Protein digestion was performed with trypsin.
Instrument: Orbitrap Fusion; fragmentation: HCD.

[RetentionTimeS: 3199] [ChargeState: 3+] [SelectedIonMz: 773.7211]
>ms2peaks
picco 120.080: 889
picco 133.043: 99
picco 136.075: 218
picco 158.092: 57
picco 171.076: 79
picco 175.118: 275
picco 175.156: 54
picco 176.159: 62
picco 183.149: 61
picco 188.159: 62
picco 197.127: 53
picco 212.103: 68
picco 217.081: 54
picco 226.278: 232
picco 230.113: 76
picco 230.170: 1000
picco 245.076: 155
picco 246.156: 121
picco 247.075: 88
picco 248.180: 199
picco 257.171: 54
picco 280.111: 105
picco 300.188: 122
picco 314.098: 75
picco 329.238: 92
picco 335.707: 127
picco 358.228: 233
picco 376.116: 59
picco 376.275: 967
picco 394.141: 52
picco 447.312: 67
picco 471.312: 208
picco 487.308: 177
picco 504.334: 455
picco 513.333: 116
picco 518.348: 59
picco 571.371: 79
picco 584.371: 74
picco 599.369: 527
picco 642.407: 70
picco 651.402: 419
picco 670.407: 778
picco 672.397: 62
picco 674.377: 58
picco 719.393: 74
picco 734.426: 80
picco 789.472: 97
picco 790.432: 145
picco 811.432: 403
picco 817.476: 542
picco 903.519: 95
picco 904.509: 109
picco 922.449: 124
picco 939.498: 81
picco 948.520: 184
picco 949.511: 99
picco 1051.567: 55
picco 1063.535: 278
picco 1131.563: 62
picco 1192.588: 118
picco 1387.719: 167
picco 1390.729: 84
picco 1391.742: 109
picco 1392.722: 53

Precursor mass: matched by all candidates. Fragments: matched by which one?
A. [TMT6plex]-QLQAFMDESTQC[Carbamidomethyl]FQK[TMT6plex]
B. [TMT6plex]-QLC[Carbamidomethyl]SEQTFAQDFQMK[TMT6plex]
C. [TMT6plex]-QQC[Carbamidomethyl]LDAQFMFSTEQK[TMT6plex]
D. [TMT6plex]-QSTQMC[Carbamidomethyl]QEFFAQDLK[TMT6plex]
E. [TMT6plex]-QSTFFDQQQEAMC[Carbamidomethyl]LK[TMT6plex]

Choice A ([TMT6plex]-QLQAFMDESTQC[Carbamidomethyl]FQK[TMT6plex]). Tally of matched b and y ions: 13 for A, 3 for B, 4 for C, 3 for D and 2 for E.

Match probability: 0.99
Fragment assignments:
- y1, 376.275
- y2, 504.334
- y3, 651.402
- y4, 811.432
- y5, 939.498
- b1, 358.228
- b2, 471.312
- b3, 599.369
- b4, 670.407
- b5, 817.476
- b6, 948.520
- b7, 1063.535
- b8, 1192.588
- y2-NH3, 487.308
- a3, 571.371
- TQ-H2O internal, 212.103
- ES internal, 217.081
- TQ internal, 230.113
- DE internal, 245.076
- MD internal, 247.075
- MDE internal, 376.116
- FMD internal, 394.141
- immonium F, 120.080
- immonium C(cam), 133.043
- intact tag, 230.170